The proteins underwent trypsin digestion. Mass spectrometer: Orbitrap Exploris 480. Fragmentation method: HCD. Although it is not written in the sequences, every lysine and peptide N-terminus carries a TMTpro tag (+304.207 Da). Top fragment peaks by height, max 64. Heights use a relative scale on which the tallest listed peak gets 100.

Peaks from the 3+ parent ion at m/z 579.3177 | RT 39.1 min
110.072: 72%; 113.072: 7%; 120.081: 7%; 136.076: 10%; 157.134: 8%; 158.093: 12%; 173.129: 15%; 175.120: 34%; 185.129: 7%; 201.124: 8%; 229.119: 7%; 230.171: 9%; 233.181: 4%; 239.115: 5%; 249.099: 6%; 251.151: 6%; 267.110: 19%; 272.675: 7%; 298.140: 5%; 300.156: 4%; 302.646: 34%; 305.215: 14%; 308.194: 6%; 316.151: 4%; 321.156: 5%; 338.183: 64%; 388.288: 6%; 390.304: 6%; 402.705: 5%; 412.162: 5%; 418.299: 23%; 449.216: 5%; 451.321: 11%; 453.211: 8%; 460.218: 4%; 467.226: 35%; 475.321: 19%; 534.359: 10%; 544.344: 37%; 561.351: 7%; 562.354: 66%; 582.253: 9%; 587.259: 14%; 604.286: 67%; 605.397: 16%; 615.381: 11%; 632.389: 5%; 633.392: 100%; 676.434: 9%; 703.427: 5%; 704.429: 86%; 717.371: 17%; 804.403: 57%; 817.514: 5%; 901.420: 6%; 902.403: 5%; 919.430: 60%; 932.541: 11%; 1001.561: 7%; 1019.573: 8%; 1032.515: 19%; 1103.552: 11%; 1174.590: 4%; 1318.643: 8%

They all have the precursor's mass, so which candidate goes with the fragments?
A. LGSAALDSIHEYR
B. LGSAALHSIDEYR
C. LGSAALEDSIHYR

LGSAALDSIHEYR, option A. Count of matched b and y ions: 22 for A, 16 for B and 14 for C.

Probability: 0.99
Peaks accounted for: y1 = 175.120, y2 = 338.183, y3 = 467.226, y4 = 604.286, y4++ = 302.646, y5 = 717.371, y6 = 804.403, y6++ = 402.705, y7 = 919.430, y7++ = 460.218, y8 = 1032.515, y9 = 1103.552, y10 = 1174.590, y12 = 1318.643, b1 = 418.299, b2 = 475.321, b3 = 562.354, b4 = 633.392, b5 = 704.429, b6 = 817.514, b7 = 932.541, b8 = 1019.573, y1-NH3 = 158.093, y2-NH3 = 321.156, y3-H2O = 449.216, y4-NH3 = 587.259, y7-H2O = 901.420, y7-NH3 = 902.403, b3-H2O = 544.344, b4-H2O = 615.381, b8-H2O = 1001.561, a1 = 390.304, a3 = 534.359, a4 = 605.397, a5 = 676.434, internal AL-CO = 157.134, internal SI-CO = 173.129, internal AL = 185.129, internal SI = 201.124, internal LD = 229.119, internal HE-CO = 239.115, internal HE-H2O = 249.099, internal IH = 251.151, internal HE = 267.110, internal LDS-H2O = 298.140, internal ALD = 300.156, internal LDS = 316.151, internal DSIH = 453.211, immonium H = 110.072, immonium Y = 136.076, whole tag = 305.215